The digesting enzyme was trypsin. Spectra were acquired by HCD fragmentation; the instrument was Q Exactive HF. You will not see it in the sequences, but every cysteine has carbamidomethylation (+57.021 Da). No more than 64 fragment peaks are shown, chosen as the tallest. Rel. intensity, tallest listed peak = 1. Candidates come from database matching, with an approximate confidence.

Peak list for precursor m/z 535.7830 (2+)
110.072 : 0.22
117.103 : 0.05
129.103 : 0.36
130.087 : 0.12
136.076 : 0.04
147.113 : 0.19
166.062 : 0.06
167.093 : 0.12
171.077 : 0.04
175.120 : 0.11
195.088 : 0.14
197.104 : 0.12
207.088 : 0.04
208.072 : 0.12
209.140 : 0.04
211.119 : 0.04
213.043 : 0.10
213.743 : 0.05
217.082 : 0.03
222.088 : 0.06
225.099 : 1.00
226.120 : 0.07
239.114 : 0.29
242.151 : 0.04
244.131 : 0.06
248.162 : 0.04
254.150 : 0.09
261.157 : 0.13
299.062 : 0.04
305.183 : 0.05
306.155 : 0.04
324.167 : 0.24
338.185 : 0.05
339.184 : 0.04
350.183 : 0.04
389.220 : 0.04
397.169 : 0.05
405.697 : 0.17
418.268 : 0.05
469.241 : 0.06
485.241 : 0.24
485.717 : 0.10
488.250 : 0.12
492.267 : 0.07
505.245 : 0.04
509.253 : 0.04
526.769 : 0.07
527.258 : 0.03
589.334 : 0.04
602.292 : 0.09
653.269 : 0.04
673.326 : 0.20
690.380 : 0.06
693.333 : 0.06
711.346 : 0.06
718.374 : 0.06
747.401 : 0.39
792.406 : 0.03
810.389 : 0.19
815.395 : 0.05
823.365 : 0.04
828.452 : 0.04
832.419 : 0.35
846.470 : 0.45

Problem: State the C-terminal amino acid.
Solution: K (lysine).

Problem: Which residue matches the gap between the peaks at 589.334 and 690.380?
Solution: The observed gap, 101.046, agrees with the residue mass of threonine (T), 101.048.

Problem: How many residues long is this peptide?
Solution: Number of residues: 11.

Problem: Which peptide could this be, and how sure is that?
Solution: SHVGTAGTVNK - 0.99

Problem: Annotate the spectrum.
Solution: 225.10 = b2, 846.47 = y9, 747.40 = y8, 129.10 = y1-H2O, 324.17 = b3, 110.07 = imm(H), 147.11 = y1, 261.16 = y2, 197.10 = a2, 130.09 = y1-NH3, 492.27 = y10++, 693.33 = b8-H2O, 711.35 = b8, 244.13 = y2-NH3, 690.38 = y7, 828.45 = y9-H2O, 306.16 = b3-H2O, 207.09 = b2-H2O, 589.33 = y6, 792.41 = b9-H2O
Likely interfering peptide: VCHANPSER, charge 2, m/z 535.25; its peaks: 175.12 = y1, 397.17 = b3, 488.25 = y4, 602.29 = y5, 673.33 = y6, 810.39 = y7